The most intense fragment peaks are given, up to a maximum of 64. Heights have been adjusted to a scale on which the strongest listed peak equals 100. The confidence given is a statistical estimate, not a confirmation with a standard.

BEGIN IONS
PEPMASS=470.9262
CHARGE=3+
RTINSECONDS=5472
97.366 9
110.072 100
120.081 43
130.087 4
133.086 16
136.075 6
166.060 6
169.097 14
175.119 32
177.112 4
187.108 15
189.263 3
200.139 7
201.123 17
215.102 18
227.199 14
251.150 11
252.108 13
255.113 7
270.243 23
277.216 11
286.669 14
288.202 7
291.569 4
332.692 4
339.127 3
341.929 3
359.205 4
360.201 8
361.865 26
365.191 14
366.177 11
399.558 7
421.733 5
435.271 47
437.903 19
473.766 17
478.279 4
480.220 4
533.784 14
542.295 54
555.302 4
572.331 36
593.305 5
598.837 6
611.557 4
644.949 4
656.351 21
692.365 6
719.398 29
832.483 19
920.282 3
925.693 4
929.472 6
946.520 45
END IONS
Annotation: y1 +R 175.119 | y2 +L 288.202 | y3 +F 435.271 | y4 +H 572.331 | y4²⁺ 286.669 | y5 +F 719.398 | y5²⁺ 360.201 | y6 +L 832.483 | y7 +N 946.520 | y7²⁺ 473.766 | y8²⁺ +H 542.295 | y8³⁺ 361.865 | y9²⁺ +L 598.837 | y9³⁺ 399.558 | y10²⁺ +D 656.351 | y10³⁺ 437.903 | b2 +VD 215.102 | b6 692.365 | y4-NH3 555.302 | y8-NH3²⁺ 533.784 | a2 187.108 | internal-LH 251.150 | internal-HN 252.108 | internal-LHN 365.191 | internal-DLH 366.177 | internal-LHNL 478.279 | internal-DLHN 480.220 | imm(H) 110.072 | imm(F) 120.081
Match: VDLHNLFHFLR
P(correct): 0.99
Modifications: none
Formula: C67H99N19O15
Calculated monoisotopic mass: 1409.7568 Da
Explained intensity: 77%
Bond coverage: 10 of 10
From protein: Flavin-dependent thymidylate synthase (thyX, A1B0K1)
Position in protein: 220-230
Organism: Paracoccus denitrificans
Observed mass: 1409.757 Da
Residues whose order the peaks leave open: none

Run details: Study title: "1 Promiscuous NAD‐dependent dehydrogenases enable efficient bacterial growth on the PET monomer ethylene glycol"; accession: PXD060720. Sample organism: Paracoccus denitrificans SD1. Recorded for this sample: material: cells. Peptides were generated by digestion with trypsin. The mass spectrometer used was Orbitrap Exploris 480, with HCD as the fragmentation method.